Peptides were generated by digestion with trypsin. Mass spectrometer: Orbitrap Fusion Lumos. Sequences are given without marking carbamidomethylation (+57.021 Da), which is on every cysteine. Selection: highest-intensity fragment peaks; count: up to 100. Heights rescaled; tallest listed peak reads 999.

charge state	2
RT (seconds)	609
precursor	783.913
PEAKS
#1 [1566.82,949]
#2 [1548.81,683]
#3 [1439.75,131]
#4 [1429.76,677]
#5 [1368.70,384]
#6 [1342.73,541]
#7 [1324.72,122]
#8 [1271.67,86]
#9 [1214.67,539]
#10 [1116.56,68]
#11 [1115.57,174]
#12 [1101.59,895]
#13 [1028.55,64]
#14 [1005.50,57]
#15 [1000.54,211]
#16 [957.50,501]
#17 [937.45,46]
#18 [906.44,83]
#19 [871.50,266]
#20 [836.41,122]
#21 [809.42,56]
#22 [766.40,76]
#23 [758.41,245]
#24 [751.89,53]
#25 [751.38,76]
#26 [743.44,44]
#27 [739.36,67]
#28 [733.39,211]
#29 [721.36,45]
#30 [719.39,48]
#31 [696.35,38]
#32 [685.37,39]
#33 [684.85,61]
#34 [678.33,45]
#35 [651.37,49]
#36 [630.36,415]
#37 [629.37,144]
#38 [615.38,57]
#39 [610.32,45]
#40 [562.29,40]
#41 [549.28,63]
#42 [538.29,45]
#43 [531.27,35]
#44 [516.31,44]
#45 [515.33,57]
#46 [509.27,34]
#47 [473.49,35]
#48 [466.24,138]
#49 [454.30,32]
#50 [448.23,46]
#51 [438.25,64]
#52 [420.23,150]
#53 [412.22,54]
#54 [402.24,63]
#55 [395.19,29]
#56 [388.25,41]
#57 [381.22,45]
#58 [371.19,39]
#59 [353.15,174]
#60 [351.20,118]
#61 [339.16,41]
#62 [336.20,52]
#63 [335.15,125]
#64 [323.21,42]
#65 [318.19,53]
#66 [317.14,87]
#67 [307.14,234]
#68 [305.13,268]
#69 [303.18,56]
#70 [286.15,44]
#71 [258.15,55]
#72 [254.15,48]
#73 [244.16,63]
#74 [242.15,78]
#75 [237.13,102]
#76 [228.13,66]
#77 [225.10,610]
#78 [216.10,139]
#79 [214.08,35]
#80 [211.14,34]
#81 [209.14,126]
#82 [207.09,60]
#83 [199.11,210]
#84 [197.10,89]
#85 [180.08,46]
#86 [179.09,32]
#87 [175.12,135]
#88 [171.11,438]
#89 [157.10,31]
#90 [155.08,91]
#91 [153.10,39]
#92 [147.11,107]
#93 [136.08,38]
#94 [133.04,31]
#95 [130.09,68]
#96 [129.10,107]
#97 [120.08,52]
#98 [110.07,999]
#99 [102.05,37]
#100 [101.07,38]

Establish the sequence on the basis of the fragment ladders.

The precursor ion at m/z 783.913 carries charge 2+, so its neutral mass is 1565.811 Da.

The y ions, taken from the C-terminus, build up from water plus a proton (19.018):
y1 175.12: +156.10 = R
y2 303.18: +128.06 = Q
y3 402.24: +99.06 = V
y4 515.33: +113.09 = L/I
y5 629.37: +114.04 = N
y6 758.41: +129.04 = E
y7 871.50: +113.09 = L/I
y8 1000.54: +129.04 = E
y9 1101.59: +101.05 = T
y10 1214.67: +113.08 = L/I
y11 1342.73: +128.06 = Q
y12 1429.76: +87.03 = S
Interval from the last y ion to the full peptide (MH+): 137.06 = H

Take a proton (1.007) as the start and read the b series from the N-terminus:
b2 225.10: +224.09 = possibly H + S (order not shown)
b3 353.15: +128.05 = Q
b4 466.24: +113.09 = L/I
b ion 809.42: +343.18 = residues not identified by this step

The peptide matched here is HSQITELENLVQR; its mass is calculated as 1565.816 Da. These steps cannot tell L from I.

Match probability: 99%
Annotation:
- 110.07: imm(H)
- 1566.82: parent
- 1101.59: y9
- 1429.76: y12
- 225.10: b2
- 1342.73: y11
- 1214.67: y10
- 871.50: y7
- 758.41: y6
- 1000.54: y8
- 353.15: b3
- 629.37: y5
- 216.10: int. SQ
- 466.24: b4
- 175.12: y1
- 335.15: b3-H2O
- 1324.72: y11-H2O
- 197.10: a2
- 242.15: int. QI
- 228.13: int. NL
- 438.25: a4
- 402.24: y3
- 549.28: b5-H2O
- 207.09: b2-H2O
- 515.33: y4
- 303.18: y2
- 809.42: b7
- 448.23: b4-H2O
- 286.15: y2-NH3
- 101.07: imm(Q)
- 102.05: imm(E)